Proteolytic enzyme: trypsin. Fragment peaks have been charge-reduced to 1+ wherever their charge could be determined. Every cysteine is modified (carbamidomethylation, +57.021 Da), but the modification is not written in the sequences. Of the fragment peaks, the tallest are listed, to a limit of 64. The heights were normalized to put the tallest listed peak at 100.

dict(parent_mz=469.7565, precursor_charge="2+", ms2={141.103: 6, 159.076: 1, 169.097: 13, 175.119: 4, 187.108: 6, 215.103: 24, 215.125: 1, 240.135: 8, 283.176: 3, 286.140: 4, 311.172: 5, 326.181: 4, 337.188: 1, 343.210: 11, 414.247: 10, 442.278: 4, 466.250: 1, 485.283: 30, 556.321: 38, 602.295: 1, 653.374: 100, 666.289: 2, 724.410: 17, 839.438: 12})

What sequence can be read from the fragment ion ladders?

Converting the precursor at m/z 469.7565 (2+) to neutral mass gives 937.498 Da.

From the C-terminus, the y series, with water plus one proton (19.018) as its origin:
y1 175.119: +156.101 = R
y3 343.210: +168.091 = possibly A + P (order not shown)
y4 414.247: +71.037 = A
y5 485.283: +71.036 = A
y6 556.321: +71.038 = A
y7 653.374: +97.053 = P
y8 724.410: +71.036 = A
y9 839.438: +115.028 = D
What remains between the final y ion and the whole peptide (MH+)? 99.07 = V

The b series goes from the N-terminus, and its starting value is a proton (1.007):
b2 215.103: +214.096 = possibly D + V (order not shown)
b3 286.140: +71.037 = A

These steps get as far as VDAPAAA<168.091>R, leaving the gaps open.

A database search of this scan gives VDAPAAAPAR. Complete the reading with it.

168.091: PA, 168.090 by calculation
The whole peptide comes to 937.498 Da, against 937.498 measured.

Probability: 0.99
Peak assignments: 175.119 y1; 343.210 y3; 414.247 y4; 485.283 y5; 556.321 y6; 653.374 y7; 724.410 y8; 839.438 y9; 215.103 b2; 286.140 b3; 326.181 y3-NH3; 187.108 a2; 141.103 int AP-CO; 169.097 int AP; 240.135 int APA; 311.172 int APAA